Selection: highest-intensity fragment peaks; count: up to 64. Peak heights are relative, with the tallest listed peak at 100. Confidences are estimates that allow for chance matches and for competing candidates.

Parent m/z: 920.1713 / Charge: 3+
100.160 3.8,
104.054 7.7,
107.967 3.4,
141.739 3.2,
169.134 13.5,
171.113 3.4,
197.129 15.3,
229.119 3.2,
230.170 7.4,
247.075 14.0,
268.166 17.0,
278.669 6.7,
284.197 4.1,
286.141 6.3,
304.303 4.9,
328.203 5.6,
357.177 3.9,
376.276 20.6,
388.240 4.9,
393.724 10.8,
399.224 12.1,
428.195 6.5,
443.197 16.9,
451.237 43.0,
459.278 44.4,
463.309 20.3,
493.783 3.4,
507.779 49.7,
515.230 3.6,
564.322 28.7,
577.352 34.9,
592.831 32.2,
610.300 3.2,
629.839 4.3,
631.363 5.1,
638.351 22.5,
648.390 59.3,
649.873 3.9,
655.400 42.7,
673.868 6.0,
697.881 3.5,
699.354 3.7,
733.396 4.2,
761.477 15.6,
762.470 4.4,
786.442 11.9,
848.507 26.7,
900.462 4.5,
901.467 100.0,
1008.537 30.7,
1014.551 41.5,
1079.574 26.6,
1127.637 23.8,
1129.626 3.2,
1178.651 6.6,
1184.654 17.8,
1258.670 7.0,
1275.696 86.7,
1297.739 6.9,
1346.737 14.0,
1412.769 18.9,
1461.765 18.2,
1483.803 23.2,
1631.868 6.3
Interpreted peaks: {"376.276": "y1 +K[+229.1629]", "463.309": "y2 +S", "577.352": "y3 +N", "648.390": "y4 +A", "761.477": "y5 +I", "848.507": "y6 +S", "1008.537": "y7 +C[+57.0215]", "1079.574": "y8 +A", "1178.651": "y9 +V", "1275.696": "y10 +P", "638.351": "y10++", "1346.737": "y11 +A", "673.868": "y11++", "1461.765": "y12 +D", "1631.868": "y14 +GL", "388.240": "b2 +[+229.1629]-SA", "459.278": "b3 +A", "655.400": "b5 +PV", "786.442": "b6 +M", "901.467": "b7 +D", "1014.551": "b8 +L", "1127.637": "b9 +L", "1184.654": "b10 +G", "1297.739": "b11 +L", "1412.769": "b12 +D", "1483.803": "b13 +A", "631.363": "y4-NH3", "1258.670": "y10-NH3", "629.839": "y10-NH3++", "169.134": "int PV-CO", "171.113": "int LG", "197.129": "int PV", "229.119": "int DL", "247.075": "int MD", "268.166": "int APV", "284.197": "int LLG", "286.141": "int GLD", "357.177": "int GLDA", "399.224": "int DLLG", "428.195": "int PVAC[+57.0215]", "443.197": "int PVMD", "515.230": "int PVAC[+57.0215]S", "104.054": "imm(M)", "230.170": "tag ion"}
Matches:
1. [+229.1629]-SAAPVMDLLGLDAPVAC[+57.0215]SIANSK[+229.1629], confident, 99%
Precursor error: +4.0 ppm
Matched intensity: 80%
Backbone bonds with an ion: 20 of 22
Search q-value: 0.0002
Protein match: Small ArfGAP2 (Smap2, A0A8J8XM71)
Organism: Rattus norvegicus
Precursor neutral mass: 2757.492 Da
Order not shown by the fragments: S1-A2, P4-V5

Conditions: Organism(s): Rattus norvegicus. Sample details: material: adenohypophysis; multiplexed conditions: negative control and GnRH (gonadorelin) treated. Proteolytic enzyme: trypsin. The mass spectrometer used was Q Exactive HF, with HCD as the fragmentation method.